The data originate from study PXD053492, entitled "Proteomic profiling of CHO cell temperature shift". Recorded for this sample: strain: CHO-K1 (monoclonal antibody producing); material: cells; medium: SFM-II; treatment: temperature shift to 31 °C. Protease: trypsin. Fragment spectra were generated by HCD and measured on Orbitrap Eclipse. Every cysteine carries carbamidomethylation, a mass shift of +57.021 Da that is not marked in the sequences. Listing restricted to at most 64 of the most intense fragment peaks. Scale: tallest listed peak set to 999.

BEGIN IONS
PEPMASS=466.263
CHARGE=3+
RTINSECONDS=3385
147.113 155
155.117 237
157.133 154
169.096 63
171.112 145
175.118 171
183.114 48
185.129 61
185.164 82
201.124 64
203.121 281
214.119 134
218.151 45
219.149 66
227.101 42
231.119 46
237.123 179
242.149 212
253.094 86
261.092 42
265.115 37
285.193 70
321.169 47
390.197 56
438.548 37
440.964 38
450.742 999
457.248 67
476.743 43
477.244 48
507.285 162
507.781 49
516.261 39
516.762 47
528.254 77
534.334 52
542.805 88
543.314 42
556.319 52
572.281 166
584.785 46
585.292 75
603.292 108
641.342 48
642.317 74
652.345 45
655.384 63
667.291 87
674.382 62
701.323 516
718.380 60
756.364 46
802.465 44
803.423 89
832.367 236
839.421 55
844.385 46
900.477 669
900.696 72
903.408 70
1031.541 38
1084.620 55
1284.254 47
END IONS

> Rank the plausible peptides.
AAAVALPEEELKR
Est. probability: 99%

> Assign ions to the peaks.
175.118	y1 +R
674.382	y5
803.423	y6 +E
900.477	y7 +P
450.742	y7(2+)
507.285	y8(2+) +L
542.805	y9(2+) +A
214.119	b3 +AAA
242.149	internal-AAV

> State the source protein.
Rab3 GTPase-activating protein catalytic subunit (Rab3gap1, A0A8C2QMQ4), residues 911 to 923 (shared; other genes: 1).

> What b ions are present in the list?
b3.

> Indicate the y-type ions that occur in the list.
y1, y5, y6, y7, y8 and y9.

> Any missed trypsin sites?
The enzyme failed to cut after K12, giving a count of 1.